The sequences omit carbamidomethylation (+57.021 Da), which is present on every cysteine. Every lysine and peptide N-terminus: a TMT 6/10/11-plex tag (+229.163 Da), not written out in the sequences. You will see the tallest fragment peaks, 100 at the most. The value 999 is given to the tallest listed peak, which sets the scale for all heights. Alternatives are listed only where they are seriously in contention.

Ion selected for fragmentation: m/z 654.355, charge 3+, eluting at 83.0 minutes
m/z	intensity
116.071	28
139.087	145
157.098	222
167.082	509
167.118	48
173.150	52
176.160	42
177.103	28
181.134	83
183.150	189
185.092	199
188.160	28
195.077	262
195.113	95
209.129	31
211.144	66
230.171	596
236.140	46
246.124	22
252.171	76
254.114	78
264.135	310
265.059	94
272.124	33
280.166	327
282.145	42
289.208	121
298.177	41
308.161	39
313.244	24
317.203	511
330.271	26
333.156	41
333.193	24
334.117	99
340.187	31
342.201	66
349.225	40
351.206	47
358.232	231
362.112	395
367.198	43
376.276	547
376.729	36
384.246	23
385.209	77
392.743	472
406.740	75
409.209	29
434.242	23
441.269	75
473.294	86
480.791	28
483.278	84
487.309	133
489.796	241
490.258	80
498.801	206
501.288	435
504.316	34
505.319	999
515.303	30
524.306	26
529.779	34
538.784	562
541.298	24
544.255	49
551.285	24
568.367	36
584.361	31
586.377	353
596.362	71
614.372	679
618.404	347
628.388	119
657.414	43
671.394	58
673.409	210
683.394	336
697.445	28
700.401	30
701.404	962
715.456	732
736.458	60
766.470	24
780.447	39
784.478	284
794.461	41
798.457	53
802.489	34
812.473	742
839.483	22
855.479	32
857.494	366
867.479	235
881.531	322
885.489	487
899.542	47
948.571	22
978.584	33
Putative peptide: SPSLSPSPPS[Phospho]PIEK (confident)
PTMs: phosphorylation on S10
Calculated mass: 1960.0324 Da
Intensity explained: 81%
Cleavages seen: 11 of 13
Precursor neutral mass: 1960.043 Da
Assignments: PS-CO internal = 157.10, PS-H2O internal = 167.08, PP-CO internal = 167.12, PI-CO internal = 183.15, PS internal = 185.09, PP internal = 195.11, PI internal = 211.14, cleaved tag = 230.17, SPS-H2O internal = 254.11, PSP-H2O internal = 264.14, PS[Phospho] internal = 265.06, SPS internal = 272.12, PSL-H2O internal = 280.17, PSP internal = 282.15, a1 = 289.21, PSL internal = 298.18, b1 = 317.20, PIE internal = 340.19, y4-H2O 2+ = 349.23, y4 2+ = 358.23, PPS[Phospho] internal = 362.11, y1 = 376.28, PSLS internal = 385.21, y5-H3PO4 2+ = 392.74, y6-H3PO4 2+ = 441.27, a3 = 473.29, b3-H2O = 483.28, y2-H2O = 487.31, y7-H3PO4 2+ = 489.80, y6 2+ = 490.26, b3 = 501.29, y2 = 505.32, y7-H2O 2+ = 529.78, y7 2+ = 538.78, a4 = 586.38, b4-H2O = 596.36, b4 = 614.37, y3 = 618.40, a5 = 673.41, b5-H2O = 683.39, y4-H2O = 697.45, b5 = 701.40, y4 = 715.46, b6-H2O = 780.45, y5-H3PO4 = 784.48, b6 = 798.46, a7 = 857.49, b7-H2O = 867.48, y6-H3PO4 = 881.53, b7 = 885.49, y7-H3PO4 = 978.58

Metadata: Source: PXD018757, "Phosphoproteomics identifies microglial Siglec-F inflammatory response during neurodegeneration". Organism of origin: Mus musculus. Conditions of this sample: method: TMT labelled, phosphopeptide enrichment, LC-MS/MS. Cleaved with trypsin. Fragmentation used: HCD.